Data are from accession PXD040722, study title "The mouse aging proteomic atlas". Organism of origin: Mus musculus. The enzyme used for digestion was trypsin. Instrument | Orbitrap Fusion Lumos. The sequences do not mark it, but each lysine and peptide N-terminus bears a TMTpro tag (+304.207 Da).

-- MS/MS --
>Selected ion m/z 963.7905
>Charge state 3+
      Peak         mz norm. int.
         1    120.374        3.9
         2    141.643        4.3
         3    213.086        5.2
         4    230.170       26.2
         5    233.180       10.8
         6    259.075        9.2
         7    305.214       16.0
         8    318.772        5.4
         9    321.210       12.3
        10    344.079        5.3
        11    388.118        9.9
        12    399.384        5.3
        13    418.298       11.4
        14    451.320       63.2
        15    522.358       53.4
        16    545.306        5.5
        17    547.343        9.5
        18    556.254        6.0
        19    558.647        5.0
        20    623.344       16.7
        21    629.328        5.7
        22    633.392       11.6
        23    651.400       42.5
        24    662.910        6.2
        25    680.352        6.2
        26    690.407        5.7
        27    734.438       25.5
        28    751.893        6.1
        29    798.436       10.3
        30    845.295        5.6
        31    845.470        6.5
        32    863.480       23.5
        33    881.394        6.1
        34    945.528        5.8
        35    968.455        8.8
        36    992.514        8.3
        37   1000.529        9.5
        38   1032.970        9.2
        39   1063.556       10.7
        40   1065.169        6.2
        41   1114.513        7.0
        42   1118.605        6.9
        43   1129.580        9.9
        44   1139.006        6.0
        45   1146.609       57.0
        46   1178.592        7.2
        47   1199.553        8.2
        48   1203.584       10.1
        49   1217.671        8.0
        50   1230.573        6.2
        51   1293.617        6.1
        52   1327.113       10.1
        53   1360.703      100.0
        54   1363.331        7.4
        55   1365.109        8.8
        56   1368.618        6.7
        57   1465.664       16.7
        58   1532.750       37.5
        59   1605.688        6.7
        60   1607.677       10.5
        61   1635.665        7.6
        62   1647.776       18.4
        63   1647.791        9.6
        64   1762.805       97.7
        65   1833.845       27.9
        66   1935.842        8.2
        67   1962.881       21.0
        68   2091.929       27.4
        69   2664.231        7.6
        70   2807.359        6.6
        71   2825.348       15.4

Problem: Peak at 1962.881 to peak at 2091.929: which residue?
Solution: The gap equals 129.048 and corresponds to glutamate (E), which has a residue mass of 129.043.

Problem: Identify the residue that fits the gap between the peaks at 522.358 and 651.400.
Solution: The gap amounts to 129.042; the matching residue is glutamate (E) at residue mass 129.043.

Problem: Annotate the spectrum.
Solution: 305.21 cleaved tag, 418.30 b1+, 451.32 y1+, 522.36 y2+, 547.34 b2+, 623.34 b8++, 633.39 y3-H2O+, 651.40 y3+, 734.44 y4-CH4SO+, 798.44 y4+, 863.48 y5-CH4SO+, 1063.56 y7-CH4SO+, 1129.58 b7-NH3+, 1146.61 b7+, 1178.59 y8-CH4SO+, 1293.62 y9-CH4SO+, 1360.70 b9+, 1465.66 y11-CH4SO+, 1532.75 b11+, 1647.78 b12+, 1762.81 b13+, 1833.85 b14+, 1962.88 b15+, 2091.93 b16+

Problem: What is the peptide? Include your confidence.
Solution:
- LERENAEVDGDDDAEEM[Oxidation]EAK [firm]

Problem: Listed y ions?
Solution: y1, y2, y3 and y4.

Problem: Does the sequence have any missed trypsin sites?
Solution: 1: after R3.

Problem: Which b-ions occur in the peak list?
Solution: b1, b2, b7, b8, b9, b11, b12, b13, b14, b15 and b16.